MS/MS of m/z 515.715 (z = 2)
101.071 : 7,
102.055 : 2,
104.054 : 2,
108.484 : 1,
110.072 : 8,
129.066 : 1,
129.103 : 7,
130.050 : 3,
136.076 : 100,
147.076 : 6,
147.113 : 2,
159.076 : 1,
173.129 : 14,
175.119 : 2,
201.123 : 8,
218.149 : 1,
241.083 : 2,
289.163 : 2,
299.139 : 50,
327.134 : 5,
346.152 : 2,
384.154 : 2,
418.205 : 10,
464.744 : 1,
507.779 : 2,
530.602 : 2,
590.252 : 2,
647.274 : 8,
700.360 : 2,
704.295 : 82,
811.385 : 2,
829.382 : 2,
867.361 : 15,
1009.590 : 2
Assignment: YYGGGN(deam)EGGR - very high
PTMs: deamidation on N6
Chemical formula: C43H59N13O17
Backbone bonds with an ion: 7 of 9
Peak assignments: 136.076 [imm Y]; 704.295 [y8+]; 299.139 [a2+]; 867.361 [y9+]; 418.205 [y4+]; 647.274 [y7+]; 327.134 [b2+]; 102.055 [imm E]; 175.119 [y1+]; 289.163 [y3+]; 384.154 [b3+]; 590.252 [y6+]

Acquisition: Source organism: Mus musculus. Sample conditions: material: brain. Digestion protease: trypsin. Recorded on Q Exactive.